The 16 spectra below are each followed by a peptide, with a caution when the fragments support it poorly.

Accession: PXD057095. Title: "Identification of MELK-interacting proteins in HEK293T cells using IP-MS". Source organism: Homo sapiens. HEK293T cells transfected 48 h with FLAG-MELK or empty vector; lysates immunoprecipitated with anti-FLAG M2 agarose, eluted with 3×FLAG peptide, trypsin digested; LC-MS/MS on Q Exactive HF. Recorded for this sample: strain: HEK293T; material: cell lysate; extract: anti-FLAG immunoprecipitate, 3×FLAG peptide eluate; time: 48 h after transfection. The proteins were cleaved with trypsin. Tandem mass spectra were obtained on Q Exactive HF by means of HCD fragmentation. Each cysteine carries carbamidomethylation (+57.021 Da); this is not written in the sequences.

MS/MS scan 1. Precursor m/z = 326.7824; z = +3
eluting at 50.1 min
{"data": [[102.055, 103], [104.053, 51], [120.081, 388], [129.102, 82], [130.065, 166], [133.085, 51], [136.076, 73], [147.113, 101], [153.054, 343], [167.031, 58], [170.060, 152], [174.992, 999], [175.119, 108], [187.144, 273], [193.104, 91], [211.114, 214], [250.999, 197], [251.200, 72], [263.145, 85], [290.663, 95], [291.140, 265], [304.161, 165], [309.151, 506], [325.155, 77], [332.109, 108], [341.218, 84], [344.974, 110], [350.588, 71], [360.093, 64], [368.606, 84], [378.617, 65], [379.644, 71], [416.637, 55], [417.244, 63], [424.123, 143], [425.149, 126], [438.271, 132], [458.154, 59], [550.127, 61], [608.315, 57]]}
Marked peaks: b3-H2O 458.154 | a1 102.055 | F immonium 120.081
Assignment: EWCDAFL with a calcium ion in place of two protons (+37.947 Da); the site is not settled
Probability: 40%

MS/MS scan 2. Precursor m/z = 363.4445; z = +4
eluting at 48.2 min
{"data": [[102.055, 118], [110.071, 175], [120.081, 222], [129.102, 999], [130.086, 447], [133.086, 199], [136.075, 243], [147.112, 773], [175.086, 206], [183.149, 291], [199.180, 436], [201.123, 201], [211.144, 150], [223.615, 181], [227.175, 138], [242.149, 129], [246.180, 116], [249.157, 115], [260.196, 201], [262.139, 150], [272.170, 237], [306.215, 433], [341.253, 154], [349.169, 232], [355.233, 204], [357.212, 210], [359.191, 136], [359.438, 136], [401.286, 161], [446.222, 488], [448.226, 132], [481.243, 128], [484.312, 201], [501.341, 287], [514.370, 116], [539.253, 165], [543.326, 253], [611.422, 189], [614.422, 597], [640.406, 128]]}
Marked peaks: y1 +K 147.112 | y2 +V 246.180 | y7^2 448.226 | b3 +KVE 357.212 | y1-H2O 129.102 | y1-NH3 130.086 | b2-NH3 211.144 | prec-NH3^4 359.191 | E immonium 102.055 | prec-NH3^4 iso1 359.438
Assignment: KVEAQLQELQVK plus a calcium ion in place of two protons (+37.947 Da), site not determined
Probability: 40%

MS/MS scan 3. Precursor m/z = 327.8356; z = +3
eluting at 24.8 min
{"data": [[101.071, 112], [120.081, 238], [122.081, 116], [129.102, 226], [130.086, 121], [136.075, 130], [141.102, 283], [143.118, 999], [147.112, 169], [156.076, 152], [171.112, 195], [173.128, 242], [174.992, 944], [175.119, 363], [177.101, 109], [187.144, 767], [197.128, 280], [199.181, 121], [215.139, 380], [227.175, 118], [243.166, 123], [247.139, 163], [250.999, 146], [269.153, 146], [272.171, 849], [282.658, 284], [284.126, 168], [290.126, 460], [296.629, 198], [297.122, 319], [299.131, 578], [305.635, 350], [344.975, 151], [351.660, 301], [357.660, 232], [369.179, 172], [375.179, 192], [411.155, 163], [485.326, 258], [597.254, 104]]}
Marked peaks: y1 +R 175.119 | y2 +P 272.171 | y3 +D[Cation:Al] 411.155 | y5 +SV 597.254 | y5^2 299.131 | b2 +TI 215.139 | y5-H2O^2 290.126 | y7-H2O^2 375.179 | b2-H2O 197.128 | a2 187.144
Assignment: TIGISVDPR with an aluminium ion in place of three protons (+23.958 Da) (unlocalised)
Probability: 90%

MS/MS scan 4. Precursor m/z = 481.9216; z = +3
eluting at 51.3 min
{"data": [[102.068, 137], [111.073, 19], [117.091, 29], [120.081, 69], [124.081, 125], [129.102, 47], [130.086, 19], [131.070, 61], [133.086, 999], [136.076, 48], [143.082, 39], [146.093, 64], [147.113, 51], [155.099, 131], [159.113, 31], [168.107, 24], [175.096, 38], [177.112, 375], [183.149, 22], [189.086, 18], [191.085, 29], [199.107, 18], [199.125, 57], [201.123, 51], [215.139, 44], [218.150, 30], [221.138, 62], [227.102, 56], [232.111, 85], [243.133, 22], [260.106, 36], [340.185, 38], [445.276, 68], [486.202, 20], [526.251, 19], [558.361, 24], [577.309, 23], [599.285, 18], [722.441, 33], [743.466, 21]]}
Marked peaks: y1 +K 147.113 | y2 +A 218.150 | y3^2 +V 159.113 | y5 +GA 445.276 | y6 +L 558.361 | b2 +CV 260.106 | b4 +PE 486.202 | b5 +I 599.285 | y1-H2O 129.102 | y1-NH3 130.086 | y2-NH3 201.123 | a2 232.111
Assignment: CVPEIADTLGAVAK
Probability: 90%

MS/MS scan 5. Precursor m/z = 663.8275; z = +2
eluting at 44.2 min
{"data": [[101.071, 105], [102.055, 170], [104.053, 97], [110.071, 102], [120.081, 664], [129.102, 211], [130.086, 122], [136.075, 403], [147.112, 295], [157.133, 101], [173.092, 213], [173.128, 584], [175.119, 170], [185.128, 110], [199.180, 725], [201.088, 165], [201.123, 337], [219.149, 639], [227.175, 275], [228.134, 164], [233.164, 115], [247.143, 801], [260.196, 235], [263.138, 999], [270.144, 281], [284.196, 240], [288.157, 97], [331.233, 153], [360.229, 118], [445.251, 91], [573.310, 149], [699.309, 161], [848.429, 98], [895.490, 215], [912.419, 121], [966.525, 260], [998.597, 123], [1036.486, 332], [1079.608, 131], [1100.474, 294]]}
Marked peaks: y1 +R 175.119 | y5 699.309 | y7 +NV 912.419 | y9 +GM 1100.474 | b2 +LL 227.175 | b3 +G 284.196 | y9-CH4SO 1036.486 | a2 199.180 | E immonium 102.055 | M immonium 104.053 | F immonium 120.081
Assignment: LLGMNVM[Oxidation]EFTR
Probability: 60%

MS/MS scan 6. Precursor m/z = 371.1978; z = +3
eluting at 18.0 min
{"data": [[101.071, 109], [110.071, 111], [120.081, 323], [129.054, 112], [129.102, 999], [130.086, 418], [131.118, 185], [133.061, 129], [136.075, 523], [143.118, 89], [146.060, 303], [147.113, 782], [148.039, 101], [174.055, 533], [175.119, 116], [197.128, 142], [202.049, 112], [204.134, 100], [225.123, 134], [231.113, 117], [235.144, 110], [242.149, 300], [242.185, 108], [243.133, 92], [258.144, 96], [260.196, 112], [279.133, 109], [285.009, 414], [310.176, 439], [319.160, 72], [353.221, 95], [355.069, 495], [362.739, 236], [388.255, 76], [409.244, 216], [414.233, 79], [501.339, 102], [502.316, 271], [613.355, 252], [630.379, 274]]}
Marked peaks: y1 +K 147.113 | y2 +Y 310.176 | y3 +V 409.244 | b2 +LK 242.185 | b4 +GD 414.233 | y1-H2O 129.102 | y1-NH3 130.086 | Y immonium 136.075
Assignment: LKGDAW[Dioxidation]VYK
Probability: 85%

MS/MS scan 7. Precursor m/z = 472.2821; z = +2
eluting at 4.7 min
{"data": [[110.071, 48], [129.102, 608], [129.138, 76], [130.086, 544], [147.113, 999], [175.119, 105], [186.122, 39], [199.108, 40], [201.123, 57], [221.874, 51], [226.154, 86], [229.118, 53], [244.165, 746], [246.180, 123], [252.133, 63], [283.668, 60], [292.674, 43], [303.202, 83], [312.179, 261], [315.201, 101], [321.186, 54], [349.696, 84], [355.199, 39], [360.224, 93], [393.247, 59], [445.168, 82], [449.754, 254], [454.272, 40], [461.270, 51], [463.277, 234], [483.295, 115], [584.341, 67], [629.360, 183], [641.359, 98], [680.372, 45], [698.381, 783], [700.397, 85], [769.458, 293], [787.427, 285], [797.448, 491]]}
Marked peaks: y1 +K 147.113 | y2 +V 246.180 | y3 +G 303.202 | y4 +G 360.224 | y5 +T 461.270 | y7 +PA 629.360 | y8 +A 700.397 | y9 +S 787.427 | b2 +[Dimethyl]-KS 244.165 | b3 +A 315.201 | b5 +PA 483.295 | b6 +T 584.341 | b6^2 292.674 | b7 +G 641.359 | b7^2 321.186 | b8 +G 698.381 | b8^2 349.696 | b9 +V 797.448 | y1-H2O 129.102 | y1-NH3 130.086 | b2-H2O 226.154 | b6-H2O^2 283.668 | b7-H2O^2 312.179 | b8-H2O 680.372 | a1 129.138 | a9 769.458 | prec-H2O^2 463.277
Assignment: [Dimethyl]-KSAPATGGVK
Probability: 85%

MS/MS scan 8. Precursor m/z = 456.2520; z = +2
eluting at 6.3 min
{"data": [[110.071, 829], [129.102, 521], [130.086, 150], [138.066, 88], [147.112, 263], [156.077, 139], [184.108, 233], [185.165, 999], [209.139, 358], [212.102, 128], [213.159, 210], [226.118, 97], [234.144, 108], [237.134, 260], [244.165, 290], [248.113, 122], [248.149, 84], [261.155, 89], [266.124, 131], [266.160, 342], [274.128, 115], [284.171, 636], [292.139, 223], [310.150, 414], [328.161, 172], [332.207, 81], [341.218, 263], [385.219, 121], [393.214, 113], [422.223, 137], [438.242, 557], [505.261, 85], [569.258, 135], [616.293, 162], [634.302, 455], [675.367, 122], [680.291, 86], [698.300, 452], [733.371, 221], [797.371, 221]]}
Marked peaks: y1 +K 147.112 | y2 +N 261.155 | y6 675.367 | b2 +HV 237.134 | y1-H2O 129.102 | y1-NH3 130.086 | b3-H2O 332.207 | a2 209.139 | H immonium 110.071
Assignment: HVLETANK
Probability: 60%

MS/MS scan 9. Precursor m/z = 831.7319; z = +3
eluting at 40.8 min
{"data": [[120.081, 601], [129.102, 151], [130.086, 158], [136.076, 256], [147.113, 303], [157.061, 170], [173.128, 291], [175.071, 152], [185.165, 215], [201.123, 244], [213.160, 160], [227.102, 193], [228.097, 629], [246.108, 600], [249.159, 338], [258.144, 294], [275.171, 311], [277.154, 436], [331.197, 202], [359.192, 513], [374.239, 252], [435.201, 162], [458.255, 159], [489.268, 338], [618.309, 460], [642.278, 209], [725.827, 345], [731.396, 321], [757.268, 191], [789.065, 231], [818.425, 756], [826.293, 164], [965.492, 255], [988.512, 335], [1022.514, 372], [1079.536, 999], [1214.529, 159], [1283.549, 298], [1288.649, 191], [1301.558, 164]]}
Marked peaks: y1 +K 147.113 | y2 +Q 275.171 | y3 +V 374.239 | y4 +D 489.268 | y5 +E 618.309 | y6 +I 731.396 | y7 +S 818.425 | y8 +F 965.492 | y9 +G 1022.514 | y10 +G 1079.536 | b2 +SS 175.071 | b3 +A 246.108 | b4 +L 359.192 | b12 1214.529 | b13 +S 1301.558 | y1-H2O 129.102 | y1-NH3 130.086 | y2-NH3 258.144 | b2-H2O 157.061 | b3-H2O 228.097 | b13-H2O 1283.549 | b13-H2O^2 642.278 | a4 331.197 | internal SL-CO 173.128 | internal LV-CO 185.165 | internal SL 201.123 | internal LV 213.160 | F immonium 120.081
Assignment: SSALVSSHSDNESLGGFSIEDVQK
Probability: 99%

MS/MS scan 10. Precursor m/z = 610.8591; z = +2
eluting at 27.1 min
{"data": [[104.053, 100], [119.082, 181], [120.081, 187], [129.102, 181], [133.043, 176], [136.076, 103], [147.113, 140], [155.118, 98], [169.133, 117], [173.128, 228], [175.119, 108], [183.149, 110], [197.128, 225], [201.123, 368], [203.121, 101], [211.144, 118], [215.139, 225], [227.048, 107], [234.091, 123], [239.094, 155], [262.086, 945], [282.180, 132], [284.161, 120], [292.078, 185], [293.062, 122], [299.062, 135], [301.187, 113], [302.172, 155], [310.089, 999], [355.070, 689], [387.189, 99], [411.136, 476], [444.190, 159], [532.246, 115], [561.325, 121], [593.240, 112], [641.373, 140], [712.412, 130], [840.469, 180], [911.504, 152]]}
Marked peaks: none made
Assignment: no reliable match

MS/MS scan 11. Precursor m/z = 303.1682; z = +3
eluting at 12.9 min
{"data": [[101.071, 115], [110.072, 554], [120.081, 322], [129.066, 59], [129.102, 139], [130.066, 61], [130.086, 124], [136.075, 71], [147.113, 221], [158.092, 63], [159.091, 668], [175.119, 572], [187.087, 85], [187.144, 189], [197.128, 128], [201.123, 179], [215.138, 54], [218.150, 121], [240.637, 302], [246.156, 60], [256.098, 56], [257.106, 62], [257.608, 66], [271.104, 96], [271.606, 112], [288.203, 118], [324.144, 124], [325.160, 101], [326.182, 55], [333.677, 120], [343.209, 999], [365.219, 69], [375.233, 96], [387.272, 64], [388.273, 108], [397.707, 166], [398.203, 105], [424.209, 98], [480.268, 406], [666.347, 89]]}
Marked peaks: y1 +R 175.119 | y2 +A 246.156 | y3 +P 343.209 | y4 +H 480.268 | y4^2 240.637 | y5 +W 666.347 | y5^2 333.677 | y7^2 +GA 397.707 | y1-NH3 158.092 | y3-NH3 326.182 | y5-NH3^2 325.160 | internal GA-CO 101.071 | internal GA 129.066 | internal WH 324.144 | H immonium 110.072 | W immonium 159.091
Assignment: IGAWHPAR
Probability: 99%

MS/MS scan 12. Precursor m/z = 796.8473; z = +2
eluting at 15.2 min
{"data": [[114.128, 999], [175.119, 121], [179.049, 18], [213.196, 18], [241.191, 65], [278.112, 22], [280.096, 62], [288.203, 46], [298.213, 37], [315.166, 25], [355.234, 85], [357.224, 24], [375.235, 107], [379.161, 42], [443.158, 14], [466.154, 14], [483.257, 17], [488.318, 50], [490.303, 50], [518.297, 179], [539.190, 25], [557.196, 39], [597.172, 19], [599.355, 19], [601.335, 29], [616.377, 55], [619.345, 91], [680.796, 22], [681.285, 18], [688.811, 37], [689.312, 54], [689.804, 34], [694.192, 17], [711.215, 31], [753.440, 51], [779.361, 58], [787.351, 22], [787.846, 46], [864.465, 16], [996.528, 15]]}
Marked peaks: y1 +R 175.119 | y2 +L 288.203 | y3 +S 375.235 | y4 +L 488.318 | y5 +Q 616.377 | y6 +H 753.440 | y8 +NE 996.528 | y11^2 +ND[Cation:Al]E 689.804 | b5 597.172 | b6 +N 711.215 | y3-H2O 357.224 | y5-NH3 599.355 | y7-H2O 864.465 | y11-H2O^2 680.796 | y11-NH3^2 681.285 | b6-NH3 694.192 | prec-H2O^2 787.846
Assignment: VDNDENEHQLSLR with an aluminium ion in place of three protons (+23.958 Da); the site is not settled
Probability: 90%

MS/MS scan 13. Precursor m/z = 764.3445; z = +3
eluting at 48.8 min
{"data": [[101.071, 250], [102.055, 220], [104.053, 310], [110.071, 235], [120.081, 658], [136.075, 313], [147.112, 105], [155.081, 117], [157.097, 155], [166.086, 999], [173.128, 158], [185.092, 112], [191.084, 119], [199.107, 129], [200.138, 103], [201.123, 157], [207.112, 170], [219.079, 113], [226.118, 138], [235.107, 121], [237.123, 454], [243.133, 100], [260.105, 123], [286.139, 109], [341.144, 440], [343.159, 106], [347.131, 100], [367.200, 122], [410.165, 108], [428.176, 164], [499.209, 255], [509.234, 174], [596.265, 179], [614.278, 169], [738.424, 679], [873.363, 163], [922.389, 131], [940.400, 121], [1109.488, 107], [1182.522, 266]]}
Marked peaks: y1 +F 166.086 | y2 +A 237.123 | y11 1109.488 | b5 428.176 | b6 +A 499.209 | b11 940.400 | b13 +LE 1182.522 | b5-H2O 410.165 | b11-H2O 922.389 | internal GP 155.081 | internal SL-CO 173.128 | internal SM-CO 191.084 | internal PT 199.107 | internal SL 201.123 | internal SM 219.079 | internal AGP 226.118 | internal LE 243.133 | internal MQ 260.105 | internal PGAD 341.144 | Q immonium 101.071 | E immonium 102.055 | M immonium 104.053 | F immonium 120.081
Assignment: GDPTGAGPEASLEPGADSVSMQAF
Probability: 90%

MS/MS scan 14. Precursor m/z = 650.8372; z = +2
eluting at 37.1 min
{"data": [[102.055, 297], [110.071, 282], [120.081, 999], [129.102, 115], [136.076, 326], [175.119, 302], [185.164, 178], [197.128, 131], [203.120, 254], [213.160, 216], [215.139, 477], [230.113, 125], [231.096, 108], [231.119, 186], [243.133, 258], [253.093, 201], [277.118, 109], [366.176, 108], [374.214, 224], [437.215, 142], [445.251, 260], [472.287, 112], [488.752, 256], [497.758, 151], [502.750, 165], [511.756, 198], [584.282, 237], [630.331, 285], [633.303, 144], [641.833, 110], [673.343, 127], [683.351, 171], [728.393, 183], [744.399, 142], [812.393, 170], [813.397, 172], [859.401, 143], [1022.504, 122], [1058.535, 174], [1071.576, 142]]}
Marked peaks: none made
Assignment: not identified

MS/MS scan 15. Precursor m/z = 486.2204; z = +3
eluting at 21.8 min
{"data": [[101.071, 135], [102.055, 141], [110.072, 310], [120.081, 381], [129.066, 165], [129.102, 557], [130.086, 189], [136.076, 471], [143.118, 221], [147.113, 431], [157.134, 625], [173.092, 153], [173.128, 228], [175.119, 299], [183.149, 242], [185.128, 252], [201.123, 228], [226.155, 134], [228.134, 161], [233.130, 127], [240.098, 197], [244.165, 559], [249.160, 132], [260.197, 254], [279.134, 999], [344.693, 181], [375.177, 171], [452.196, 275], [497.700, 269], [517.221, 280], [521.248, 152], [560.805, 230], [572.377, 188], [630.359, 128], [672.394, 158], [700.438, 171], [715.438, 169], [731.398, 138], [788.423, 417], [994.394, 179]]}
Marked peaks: y2 +PY 279.134 | b4 517.221 | b8 994.394 | b8^2 497.700 | Q immonium 101.071 | H immonium 110.072 | Y immonium 136.076
Assignment: HHNQPYCGIAPY
Probability: 45%
Next best: GAQGDQGPCGDPGLK (5%)
The evidence is split between these peptides.

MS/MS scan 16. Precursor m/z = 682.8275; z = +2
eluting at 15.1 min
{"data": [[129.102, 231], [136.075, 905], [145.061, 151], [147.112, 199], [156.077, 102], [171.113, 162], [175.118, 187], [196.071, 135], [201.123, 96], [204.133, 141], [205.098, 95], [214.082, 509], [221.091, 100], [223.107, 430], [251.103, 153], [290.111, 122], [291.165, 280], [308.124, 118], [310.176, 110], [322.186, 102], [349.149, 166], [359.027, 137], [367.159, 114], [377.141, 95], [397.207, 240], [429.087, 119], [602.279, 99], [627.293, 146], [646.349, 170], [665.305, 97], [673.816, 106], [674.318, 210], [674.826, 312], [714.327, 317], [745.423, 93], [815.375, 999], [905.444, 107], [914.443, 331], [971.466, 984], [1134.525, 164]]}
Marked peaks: y1 +K 147.112 | y2 +G 204.133 | y3 +S 291.165 | y6 +NQI 646.349 | y7 +V 745.423 | y8 +C 905.444 | b2 +LG 171.113 | y1-H2O 129.102 | prec-H2O^2 673.816 | prec-NH3^2 674.318
Assignment: LGSSDCVNQISGK
Probability: 99%